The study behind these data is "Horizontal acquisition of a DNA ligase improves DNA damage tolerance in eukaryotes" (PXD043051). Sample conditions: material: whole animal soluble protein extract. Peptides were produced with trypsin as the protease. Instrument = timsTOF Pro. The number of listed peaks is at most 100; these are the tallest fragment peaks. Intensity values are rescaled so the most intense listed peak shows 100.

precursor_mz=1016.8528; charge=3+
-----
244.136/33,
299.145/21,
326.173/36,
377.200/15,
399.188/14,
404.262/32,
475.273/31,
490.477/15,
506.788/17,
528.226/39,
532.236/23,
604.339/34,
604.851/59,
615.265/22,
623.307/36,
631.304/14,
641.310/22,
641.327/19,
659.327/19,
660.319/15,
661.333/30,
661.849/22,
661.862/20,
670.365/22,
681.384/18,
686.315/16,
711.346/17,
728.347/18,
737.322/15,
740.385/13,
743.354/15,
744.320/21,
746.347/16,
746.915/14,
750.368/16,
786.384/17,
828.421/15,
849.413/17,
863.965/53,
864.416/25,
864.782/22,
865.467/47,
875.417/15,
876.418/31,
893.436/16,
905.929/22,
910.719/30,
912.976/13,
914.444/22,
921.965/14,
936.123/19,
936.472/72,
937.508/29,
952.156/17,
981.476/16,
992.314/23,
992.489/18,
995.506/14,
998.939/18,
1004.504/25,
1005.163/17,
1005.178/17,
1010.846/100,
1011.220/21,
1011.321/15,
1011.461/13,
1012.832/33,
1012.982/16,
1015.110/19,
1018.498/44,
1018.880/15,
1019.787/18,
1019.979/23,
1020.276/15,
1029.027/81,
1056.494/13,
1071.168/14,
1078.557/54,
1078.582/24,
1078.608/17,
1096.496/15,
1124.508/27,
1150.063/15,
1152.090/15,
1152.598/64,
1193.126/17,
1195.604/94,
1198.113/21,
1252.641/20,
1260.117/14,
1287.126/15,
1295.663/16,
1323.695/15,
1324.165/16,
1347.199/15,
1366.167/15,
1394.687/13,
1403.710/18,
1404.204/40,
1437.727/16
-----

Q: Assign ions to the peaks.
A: 404.26 (y3 +TKR) | 670.37 (y5 +HE) | 604.34 (y10^2+) | 661.86 (y11^2+ +D) | 746.92 (y13^2+ +GL) | 863.97 (y15^2+ +PH) | 1029.03 (y18^2+ +SQD) | 1078.56 (y19^2+ +V) | 1152.09 (y20^2+ +F) | 1195.60 (y21^2+ +S) | 1295.66 (y23^2+ +SL) | 1403.71 (y25^2+ +TD) | 659.33 (b6) | 746.35 (b7 +S) | 893.44 (b8 +F) | 992.49 (b9 +V) | 1437.73 (b26^2+) | 912.98 (y16-NH3^2+) | 1394.69 (y25-H2O^2+) | 326.17 (b3-H2O) | 528.23 (b5-H2O) | 641.31 (b6-H2O) | 728.35 (b7-H2O) | 875.42 (b8-H2O) | 1010.85 (precursor-H2O^3+) | 1404.20 (y25^2+ isotope)

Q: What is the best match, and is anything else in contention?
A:
  EITDSLSFVSQDPHGLDPVLLDHETKR (0.99)